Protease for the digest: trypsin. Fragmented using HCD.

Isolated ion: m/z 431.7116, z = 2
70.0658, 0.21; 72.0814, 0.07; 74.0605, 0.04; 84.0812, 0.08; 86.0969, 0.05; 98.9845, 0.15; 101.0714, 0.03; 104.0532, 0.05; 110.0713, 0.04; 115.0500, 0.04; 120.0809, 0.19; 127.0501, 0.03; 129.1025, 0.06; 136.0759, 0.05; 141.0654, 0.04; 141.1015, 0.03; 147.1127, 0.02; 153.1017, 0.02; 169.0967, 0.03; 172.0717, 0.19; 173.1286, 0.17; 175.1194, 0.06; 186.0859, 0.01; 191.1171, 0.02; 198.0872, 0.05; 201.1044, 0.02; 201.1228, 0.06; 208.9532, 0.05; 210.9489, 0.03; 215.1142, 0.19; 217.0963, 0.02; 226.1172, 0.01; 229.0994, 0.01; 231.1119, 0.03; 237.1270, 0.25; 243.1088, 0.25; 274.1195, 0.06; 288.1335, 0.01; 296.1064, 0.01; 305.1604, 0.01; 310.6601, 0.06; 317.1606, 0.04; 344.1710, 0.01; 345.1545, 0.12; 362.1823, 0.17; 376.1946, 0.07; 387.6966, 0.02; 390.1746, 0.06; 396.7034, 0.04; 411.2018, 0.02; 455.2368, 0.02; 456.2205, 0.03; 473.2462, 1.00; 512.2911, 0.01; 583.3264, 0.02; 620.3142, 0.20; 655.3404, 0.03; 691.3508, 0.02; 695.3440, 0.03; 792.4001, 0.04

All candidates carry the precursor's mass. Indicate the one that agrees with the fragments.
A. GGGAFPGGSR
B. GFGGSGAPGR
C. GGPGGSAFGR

A = GGGAFPGGSR.

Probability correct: 0.99
Annotated peaks: 70.0658 is imm(P); 115.0500 is b2; 120.0809 is imm(F); 172.0717 is b3; 175.1194 is y1; 186.0859 is internal-GGA; 215.1142 is a4; 237.1270 is y5^2; 243.1088 is b4; 310.6601 is y6^2; 362.1823 is a5; 376.1946 is y4; 390.1746 is b5; 455.2368 is y5-H2O; 456.2205 is y5-NH3; 473.2462 is y5; 620.3142 is y6; 691.3508 is y7